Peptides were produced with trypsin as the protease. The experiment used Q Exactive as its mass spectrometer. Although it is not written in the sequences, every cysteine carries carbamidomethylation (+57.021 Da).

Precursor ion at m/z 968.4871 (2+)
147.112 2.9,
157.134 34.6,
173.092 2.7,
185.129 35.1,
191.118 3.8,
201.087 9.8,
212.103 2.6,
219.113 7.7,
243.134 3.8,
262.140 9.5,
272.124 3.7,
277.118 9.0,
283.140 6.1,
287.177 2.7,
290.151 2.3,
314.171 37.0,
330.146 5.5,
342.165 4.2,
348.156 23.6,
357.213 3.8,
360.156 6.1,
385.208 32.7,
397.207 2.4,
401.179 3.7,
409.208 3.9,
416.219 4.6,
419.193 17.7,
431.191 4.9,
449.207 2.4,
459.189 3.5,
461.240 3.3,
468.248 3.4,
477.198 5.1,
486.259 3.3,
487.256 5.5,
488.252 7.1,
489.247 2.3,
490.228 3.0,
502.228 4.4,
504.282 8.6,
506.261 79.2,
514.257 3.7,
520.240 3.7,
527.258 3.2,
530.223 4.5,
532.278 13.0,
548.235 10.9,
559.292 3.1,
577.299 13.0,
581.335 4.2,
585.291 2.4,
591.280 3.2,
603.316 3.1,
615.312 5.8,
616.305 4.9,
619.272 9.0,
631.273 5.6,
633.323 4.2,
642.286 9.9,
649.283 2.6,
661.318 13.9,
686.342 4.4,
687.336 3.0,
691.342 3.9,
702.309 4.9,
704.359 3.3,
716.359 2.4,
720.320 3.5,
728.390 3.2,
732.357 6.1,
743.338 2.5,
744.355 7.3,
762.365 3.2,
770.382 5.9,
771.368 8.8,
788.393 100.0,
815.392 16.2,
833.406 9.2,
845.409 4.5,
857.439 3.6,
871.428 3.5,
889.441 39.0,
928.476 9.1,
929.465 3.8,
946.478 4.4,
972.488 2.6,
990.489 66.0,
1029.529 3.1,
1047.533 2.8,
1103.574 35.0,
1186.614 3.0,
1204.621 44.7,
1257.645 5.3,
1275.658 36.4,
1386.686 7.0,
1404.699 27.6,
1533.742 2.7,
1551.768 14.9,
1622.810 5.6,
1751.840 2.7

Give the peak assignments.
* 147.112 = y1
* 262.140 = y2
* 409.208 = y3
* 506.261 = y4
* 577.299 = y5
* 691.342 = y6
* 788.393 = y7
* 889.441 = y8
* 990.489 = y9
* 1103.574 = y10
* 1204.621 = y11
* 1275.658 = y12
* 1404.699 = y13
* 1551.768 = y14
* 1622.810 = y15
* 1751.840 = y16
* 185.129 = b2
* 314.171 = b3
* 385.208 = b4
* 532.278 = b5
* 661.318 = b6
* 732.357 = b7
* 833.406 = b8
* 1047.533 = b10
* 488.252 = y4-18
* 559.292 = y5-18
* 770.382 = y7-18
* 771.368 = y7-17
* 871.428 = y8-18
* 1186.614 = y11-18
* 1257.645 = y12-18
* 1386.686 = y13-18
* 815.392 = b8-18
* 928.476 = b9-18
* 1029.529 = b10-18
* 157.134 = a2
* 357.213 = a4
* 504.282 = a5
* 633.323 = a6
* 704.359 = a7
* 173.092 = int AT
* 191.118 = int AF-28
* 201.087 = int EA
* 212.103 = int PN
* 219.113 = int AF
* 243.134 = int IE
* 277.118 = int FE
* 283.140 = int PNA
* 330.146 = int EAF-18
* 348.156 = int EAF
* 360.156 = int PFD
* 419.193 = int AFEA
* 431.191 = int APFD
* 461.240 = int IEAF
* 477.198 = int EAFE
* 527.258 = int PNAPF
* 642.286 = int PNAPFD

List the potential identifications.
AIEAFEATLTTPNAPFDK (firm)

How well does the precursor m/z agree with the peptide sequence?
The theoretical value, m/z 968.4886, yields a relative error of -1.5 ppm.

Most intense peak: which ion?
Identity of m/z 788.393: y7 - the last 7 residues (PNAPFDK), charge 1+.